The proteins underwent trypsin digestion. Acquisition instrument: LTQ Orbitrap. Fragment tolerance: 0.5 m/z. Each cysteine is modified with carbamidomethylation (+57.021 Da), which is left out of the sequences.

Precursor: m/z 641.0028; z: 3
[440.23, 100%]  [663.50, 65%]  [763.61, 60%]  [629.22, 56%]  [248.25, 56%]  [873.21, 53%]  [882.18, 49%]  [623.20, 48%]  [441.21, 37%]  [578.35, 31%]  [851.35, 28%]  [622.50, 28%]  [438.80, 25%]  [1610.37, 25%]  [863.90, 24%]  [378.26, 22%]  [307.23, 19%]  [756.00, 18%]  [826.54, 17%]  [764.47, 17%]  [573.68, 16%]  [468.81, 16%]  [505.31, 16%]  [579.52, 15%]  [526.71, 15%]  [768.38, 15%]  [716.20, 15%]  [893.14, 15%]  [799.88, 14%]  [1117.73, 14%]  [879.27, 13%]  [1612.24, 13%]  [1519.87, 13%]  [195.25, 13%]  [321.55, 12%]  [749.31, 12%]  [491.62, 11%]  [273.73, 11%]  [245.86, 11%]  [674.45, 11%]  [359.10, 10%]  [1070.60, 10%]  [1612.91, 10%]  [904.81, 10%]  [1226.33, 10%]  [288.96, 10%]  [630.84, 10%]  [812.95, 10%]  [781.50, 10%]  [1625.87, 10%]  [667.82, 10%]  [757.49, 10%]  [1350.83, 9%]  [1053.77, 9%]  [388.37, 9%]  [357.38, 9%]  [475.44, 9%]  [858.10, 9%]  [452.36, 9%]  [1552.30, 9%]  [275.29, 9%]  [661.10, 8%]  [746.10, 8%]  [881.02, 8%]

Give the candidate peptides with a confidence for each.
1. GTIDGELATVISSVSLACK, high, 99%

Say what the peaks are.
  307.23 y2+
  378.26 y3+
  578.35 y5+
  623.20 b13++
  663.50 b14-H2O++
  716.20 b15++
  757.49 b8+
  763.61 b16-H2O++
  764.47 y7+
  768.38 y15++
  851.35 y8+
  873.21 y17-H2O++
  882.18 y17++
  1070.60 b11+